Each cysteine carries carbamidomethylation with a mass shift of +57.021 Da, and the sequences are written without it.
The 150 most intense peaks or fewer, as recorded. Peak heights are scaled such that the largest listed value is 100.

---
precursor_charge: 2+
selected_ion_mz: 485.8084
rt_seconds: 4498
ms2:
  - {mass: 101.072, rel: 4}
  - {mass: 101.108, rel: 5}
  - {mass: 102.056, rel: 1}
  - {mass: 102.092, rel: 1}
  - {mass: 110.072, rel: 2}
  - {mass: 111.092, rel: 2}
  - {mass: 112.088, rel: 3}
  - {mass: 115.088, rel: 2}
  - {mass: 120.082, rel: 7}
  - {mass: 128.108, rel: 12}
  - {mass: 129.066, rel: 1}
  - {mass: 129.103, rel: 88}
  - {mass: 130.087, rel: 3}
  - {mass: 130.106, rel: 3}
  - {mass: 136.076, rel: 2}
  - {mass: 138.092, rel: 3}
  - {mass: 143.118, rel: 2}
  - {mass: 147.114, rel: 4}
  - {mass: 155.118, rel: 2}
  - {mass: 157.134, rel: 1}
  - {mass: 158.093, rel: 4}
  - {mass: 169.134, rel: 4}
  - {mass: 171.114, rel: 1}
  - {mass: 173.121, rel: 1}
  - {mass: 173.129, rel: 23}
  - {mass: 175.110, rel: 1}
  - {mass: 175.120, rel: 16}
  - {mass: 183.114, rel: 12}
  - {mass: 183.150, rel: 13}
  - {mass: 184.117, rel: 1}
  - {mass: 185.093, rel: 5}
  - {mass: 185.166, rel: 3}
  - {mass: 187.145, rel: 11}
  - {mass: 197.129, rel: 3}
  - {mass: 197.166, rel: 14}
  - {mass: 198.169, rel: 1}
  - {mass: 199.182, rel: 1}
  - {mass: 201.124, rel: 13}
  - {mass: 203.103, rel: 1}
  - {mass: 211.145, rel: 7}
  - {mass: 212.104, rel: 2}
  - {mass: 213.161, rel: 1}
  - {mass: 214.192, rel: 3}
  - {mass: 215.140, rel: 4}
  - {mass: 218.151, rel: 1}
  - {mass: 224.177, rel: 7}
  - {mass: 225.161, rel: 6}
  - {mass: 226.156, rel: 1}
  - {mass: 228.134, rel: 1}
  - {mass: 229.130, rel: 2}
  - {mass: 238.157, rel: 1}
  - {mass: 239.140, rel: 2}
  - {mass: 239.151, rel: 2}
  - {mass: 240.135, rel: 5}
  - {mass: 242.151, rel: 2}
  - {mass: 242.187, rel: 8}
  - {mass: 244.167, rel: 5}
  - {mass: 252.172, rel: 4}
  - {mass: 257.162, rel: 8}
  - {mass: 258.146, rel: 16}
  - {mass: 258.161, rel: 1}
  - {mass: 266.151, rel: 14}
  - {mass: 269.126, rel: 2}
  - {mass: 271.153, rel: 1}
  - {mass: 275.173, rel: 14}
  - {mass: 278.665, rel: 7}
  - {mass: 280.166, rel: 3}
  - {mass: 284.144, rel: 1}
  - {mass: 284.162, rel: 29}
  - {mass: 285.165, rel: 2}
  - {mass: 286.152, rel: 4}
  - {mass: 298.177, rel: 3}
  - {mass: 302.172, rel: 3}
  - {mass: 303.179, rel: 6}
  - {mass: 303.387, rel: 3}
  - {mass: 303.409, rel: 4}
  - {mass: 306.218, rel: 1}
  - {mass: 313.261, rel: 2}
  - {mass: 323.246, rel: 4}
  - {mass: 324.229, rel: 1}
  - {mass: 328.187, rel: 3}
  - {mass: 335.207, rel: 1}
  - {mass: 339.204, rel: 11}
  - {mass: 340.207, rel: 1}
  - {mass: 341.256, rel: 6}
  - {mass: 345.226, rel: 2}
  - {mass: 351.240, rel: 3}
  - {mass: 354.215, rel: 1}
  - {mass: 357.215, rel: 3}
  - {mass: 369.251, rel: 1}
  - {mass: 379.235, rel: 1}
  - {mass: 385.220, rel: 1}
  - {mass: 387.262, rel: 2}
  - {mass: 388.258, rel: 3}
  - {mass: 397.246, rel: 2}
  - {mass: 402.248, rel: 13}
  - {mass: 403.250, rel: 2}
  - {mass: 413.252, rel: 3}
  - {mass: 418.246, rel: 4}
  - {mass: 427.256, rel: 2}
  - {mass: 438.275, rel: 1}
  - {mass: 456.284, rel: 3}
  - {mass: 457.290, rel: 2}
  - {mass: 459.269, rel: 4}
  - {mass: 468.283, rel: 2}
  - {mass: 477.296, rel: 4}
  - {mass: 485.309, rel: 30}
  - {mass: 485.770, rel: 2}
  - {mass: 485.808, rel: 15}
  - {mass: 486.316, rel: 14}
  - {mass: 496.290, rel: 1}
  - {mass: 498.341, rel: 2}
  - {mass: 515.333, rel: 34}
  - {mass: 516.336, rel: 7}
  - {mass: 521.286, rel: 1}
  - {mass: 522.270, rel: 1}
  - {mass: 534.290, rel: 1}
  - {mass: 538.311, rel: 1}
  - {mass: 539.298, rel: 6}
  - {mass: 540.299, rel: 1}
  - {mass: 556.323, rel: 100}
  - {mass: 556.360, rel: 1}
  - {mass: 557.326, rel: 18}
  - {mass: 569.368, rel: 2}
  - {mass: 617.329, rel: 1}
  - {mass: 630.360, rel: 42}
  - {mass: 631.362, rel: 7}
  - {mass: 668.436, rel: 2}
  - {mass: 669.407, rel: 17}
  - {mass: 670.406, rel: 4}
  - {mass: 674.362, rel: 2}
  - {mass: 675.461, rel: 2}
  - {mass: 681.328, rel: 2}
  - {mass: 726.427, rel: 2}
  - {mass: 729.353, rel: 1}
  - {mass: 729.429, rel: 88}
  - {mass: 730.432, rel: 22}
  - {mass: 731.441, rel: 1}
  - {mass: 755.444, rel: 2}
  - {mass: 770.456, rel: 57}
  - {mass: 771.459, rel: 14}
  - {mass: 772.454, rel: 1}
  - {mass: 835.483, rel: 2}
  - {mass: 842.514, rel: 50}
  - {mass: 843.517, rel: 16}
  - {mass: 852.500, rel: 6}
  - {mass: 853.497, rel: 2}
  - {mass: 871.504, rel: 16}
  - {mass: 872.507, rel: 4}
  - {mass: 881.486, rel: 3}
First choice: KLVDIVGAR, probability 99%
PTMs: none
Chemical formula: C43H79N13O12
Monoisotopic mass: 969.5971 Da
Precursor error: +5.3 ppm
Backbone bonds with an ion: 7 of 8
Measured neutral mass: 969.602 Da
Order not shown by the fragments: G7-A8
Peak assignments:
175.12 y1
303.18 y3
402.25 y4
515.33 y5
630.36 y6
729.43 y7
842.51 y8
242.19 b2
341.26 b3
456.28 b4
569.37 b5
668.44 b6
158.09 y1-17
229.13 y2-17
286.15 y3-17
385.22 y4-17
413.25 y8-17(2+)
224.18 b2-18
225.16 b2-17
323.25 b3-18
324.23 b3-17
438.28 b4-18
101.11 a1
214.19 a2
313.26 a3
477.30 prec-17(2+)
485.81 prec(2+)
228.13 VGA internal
328.19 LVD internal
427.26 VDIV internal
112.09 imm. R-17
403.25 y4 M+1
516.34 y5 M+1
631.36 y6 M+1
730.43 y7 M+1
731.44 y7 M+2
843.52 y8 M+1
Probably co-isolated: VTTLPNGLR/2 at m/z 485.79, with b2 201.12, b3 302.17, y3 345.23, y4 459.27, y5 556.32, y6 669.41, y7 770.46, y8 871.50

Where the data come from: The sample analysed here came from Drosophila melanogaster. enzyme=trypsin. MS2 fragmentation method: HCD.